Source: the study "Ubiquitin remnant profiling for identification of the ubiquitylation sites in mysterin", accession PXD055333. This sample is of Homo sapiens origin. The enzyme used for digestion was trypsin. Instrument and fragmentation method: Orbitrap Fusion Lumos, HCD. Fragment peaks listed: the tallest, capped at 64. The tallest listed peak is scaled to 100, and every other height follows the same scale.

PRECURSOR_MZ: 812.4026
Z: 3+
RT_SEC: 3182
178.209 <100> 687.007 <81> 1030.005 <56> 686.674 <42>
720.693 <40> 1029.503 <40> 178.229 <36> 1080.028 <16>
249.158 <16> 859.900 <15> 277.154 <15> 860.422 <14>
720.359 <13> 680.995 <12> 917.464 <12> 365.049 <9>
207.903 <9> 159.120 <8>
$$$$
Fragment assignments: a2 (249.158) | b2 (277.154) | y18³⁺ (686.674) | y18³⁺ isotope (687.007) | y16²⁺ (859.900) | y8 (917.464) | y18²⁺ (1029.503) | y18²⁺ isotope (1030.005) | y19²⁺ (1080.028)
Hits: {"YLTPK[GG]SQFGSASHSEAVQEVR": "low, 60%"}
Precursor neutral mass: 2434.186 Da